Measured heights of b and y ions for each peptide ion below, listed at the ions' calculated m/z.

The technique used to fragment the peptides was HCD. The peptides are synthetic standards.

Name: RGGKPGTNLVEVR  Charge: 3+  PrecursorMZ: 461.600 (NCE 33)
175.119 32 y1
248.653 5 b5++
271.151 6 b3
274.187 91 y2
277.164 7 b6++
327.688 17 b7++
384.709 9 b8++
399.246 39 b4
403.230 42 y3
441.251 27 b9++
490.785 9 b10++
492.777 7 y9++
502.298 100 y4
553.320 9 b6
555.307 24 b11++
615.382 50 y5
654.368 7 b7
729.425 34 y6
768.411 6 b8
830.473 10 y7
887.495 11 y8
984.547 8 y9

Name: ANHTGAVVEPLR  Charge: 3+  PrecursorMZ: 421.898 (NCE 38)
175.119 90 y1
193.132 6 y3++
288.203 15 y2
323.146 13 b3
385.256 100 y3
424.194 9 b4
481.215 19 b5
514.298 44 y4
552.253 42 b6
613.367 31 y5
651.321 24 b7

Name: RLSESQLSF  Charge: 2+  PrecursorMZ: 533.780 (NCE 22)
166.086 52 y1
253.118 95 y2
270.192 1 b2
287.153 1 b5++
351.182 10 b6++
357.224 1 b3
366.202 9 y3
407.725 38 b7++
451.241 64 b8++
486.267 5 b4
494.261 1 y4
573.299 4 b5
581.293 1 y5
701.358 58 b6
710.336 1 y6
814.442 100 b7
901.474 45 b8

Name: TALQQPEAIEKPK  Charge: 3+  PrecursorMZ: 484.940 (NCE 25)
147.113 1 y1
173.092 63 b2
186.634 1 y3++
244.166 9 y2
251.155 1 y4++
286.176 11 b3
307.697 6 y5++
343.216 6 y6++
372.261 6 y3
407.737 1 y7++
414.235 8 b4
456.263 42 y8++
501.303 16 y4
520.293 13 y9++
542.293 15 b5
584.322 25 y10++
614.387 12 y5
639.346 2 b6
640.864 100 y11++
653.854 1 b12++
676.383 19 y12++
685.424 22 y6
768.389 3 b7
814.467 3 y7
839.426 3 b8
911.520 20 y8
952.510 1 b9
1039.578 5 y9
1081.552 1 b10
1167.637 1 y10

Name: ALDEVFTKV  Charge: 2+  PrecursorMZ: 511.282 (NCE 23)
118.086 5 y1
185.128 37 b2
246.181 9 y2
300.155 11 b3
347.229 8 y3
419.221 2 y7++
429.198 10 b4
452.742 8 b8++
475.763 6 y8++
494.297 23 y4
528.266 12 b5
593.366 13 y5
675.335 5 b6
722.408 13 y6
776.383 7 b7
837.435 100 y7
904.477 5 b8
950.519 4 y8

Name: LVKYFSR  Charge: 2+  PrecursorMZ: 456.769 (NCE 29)
175.119 5 y1
213.160 12 b2
262.151 3 y2
341.255 1 b3
350.692 54 y5++
400.227 15 y6++
409.219 21 y3
504.318 3 b4
572.283 79 y4
700.378 100 y5
799.446 13 y6

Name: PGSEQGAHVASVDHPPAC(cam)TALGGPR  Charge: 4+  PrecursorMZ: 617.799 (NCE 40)
155.081 21 b2
175.119 18 y1
242.114 10 b3
272.172 3 y2
329.193 3 y3
371.156 10 b4
382.670 29 b8++
386.215 17 y4
416.211 2 y8++
432.204 5 b9++
467.723 5 b10++
483.242 2 y14+++
499.215 5 b5
499.299 12 y5
500.256 25 y10++
511.239 6 b11++
548.782 100 y11++
556.236 3 b6
570.336 15 y6
617.311 25 y12++
618.286 56 b13++
627.273 12 b7
671.383 14 y7
686.816 3 b14++
764.332 14 b8
765.359 6 b24+++
767.875 3 y15++
803.394 11 y16++
819.387 3 b17++
831.414 21 y8
852.928 4 y17++
863.401 4 b9
902.451 20 y9
921.457 3 y18++
934.438 3 b10
985.487 3 y20++
999.504 58 y10
1096.557 49 y11
1233.616 3 y12
1235.565 4 b13

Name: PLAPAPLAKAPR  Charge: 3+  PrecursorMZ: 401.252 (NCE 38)
136.589 1 y2++
175.119 17 y1
211.144 73 b2
236.156 3 y4++
271.674 6 y5++
272.172 25 y2
282.181 55 b3
328.216 16 y6++
343.209 37 y3
376.742 98 y7++
379.234 19 b4
412.261 14 y8++
450.271 45 b5
460.787 7 y9++
471.304 44 y4
496.306 3 y10++
542.341 100 y5
547.324 1 b6
655.425 37 y6
660.408 1 b7
752.478 68 y7
823.515 21 y8
920.568 10 y9
991.605 1 y10